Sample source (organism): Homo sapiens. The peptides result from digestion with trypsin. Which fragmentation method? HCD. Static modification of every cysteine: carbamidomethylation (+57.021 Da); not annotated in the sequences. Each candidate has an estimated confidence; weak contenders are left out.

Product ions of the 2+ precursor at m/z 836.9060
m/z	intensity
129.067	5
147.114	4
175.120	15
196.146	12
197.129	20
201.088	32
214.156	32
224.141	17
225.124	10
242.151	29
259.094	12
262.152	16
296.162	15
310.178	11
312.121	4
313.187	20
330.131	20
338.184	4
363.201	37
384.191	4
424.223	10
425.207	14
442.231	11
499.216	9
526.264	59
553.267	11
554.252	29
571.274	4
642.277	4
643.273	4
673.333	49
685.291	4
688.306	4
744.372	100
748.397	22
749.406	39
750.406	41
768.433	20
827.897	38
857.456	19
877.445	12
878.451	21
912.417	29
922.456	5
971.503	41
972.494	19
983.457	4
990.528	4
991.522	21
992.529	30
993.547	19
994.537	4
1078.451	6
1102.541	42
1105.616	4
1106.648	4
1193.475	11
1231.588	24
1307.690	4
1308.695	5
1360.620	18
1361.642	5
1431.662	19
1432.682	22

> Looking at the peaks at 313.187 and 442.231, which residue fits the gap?
The gap equals 129.044 and corresponds to glutamate (E), which has a residue mass of 129.043.

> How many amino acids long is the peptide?
The peptide has 14 residues.

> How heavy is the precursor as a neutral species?
Multiplying (m/z − 1.00728) by 2 gives a neutral mass of 1671.797 Da.

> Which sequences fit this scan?
QLAEEMNIAFYTSR (0.99)

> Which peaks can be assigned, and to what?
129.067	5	?
147.114	4	?
175.120	15	y1
196.146	12	?
197.129	20	?
201.088	32	internal AE
214.156	32	a2
224.141	17	b2-H2O
225.124	10	b2-NH3
242.151	29	b2
259.094	12	internal EE
262.152	16	y2
296.162	15	b3-NH3
310.178	11	?
312.121	4	internal AEE-H2O
313.187	20	b3
330.131	20	internal AEE
338.184	4	?
363.201	37	y3
384.191	4	?
424.223	10	b4-H2O
425.207	14	b4-NH3
442.231	11	b4
499.216	9	?
526.264	59	y4
553.267	11	b5-H2O
554.252	29	b5-NH3
571.274	4	b5
642.277	4	?
643.273	4	?
673.333	49	y5
685.291	4	b6-NH3
688.306	4	?
744.372	100	y6
748.397	22	?
749.406	39	?
750.406	41	?
768.433	20	?
827.897	38	precursor-H2O^2+
857.456	19	y7
877.445	12	?
878.451	21	?
912.417	29	b8-NH3
922.456	5	?
971.503	41	y8
972.494	19	?
983.457	4	b9-NH3
990.528	4	?
991.522	21	?
992.529	30	?
993.547	19	?
994.537	4	?
1078.451	6	?
1102.541	42	y9
1105.616	4	?
1106.648	4	?
1193.475	11	?
1231.588	24	y10
1307.690	4	?
1308.695	5	?
1360.620	18	y11
1361.642	5	?
1431.662	19	y12
1432.682	22	?

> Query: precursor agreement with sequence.
The error is +2.9 ppm relative to the theoretical m/z of 836.9036.

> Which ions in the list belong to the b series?
b2, b3, b4 and b5.

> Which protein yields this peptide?
Glucose-fructose oxidoreductase domain-containing protein 2 (GFOD2, Q3B7J2), residues 43 to 56.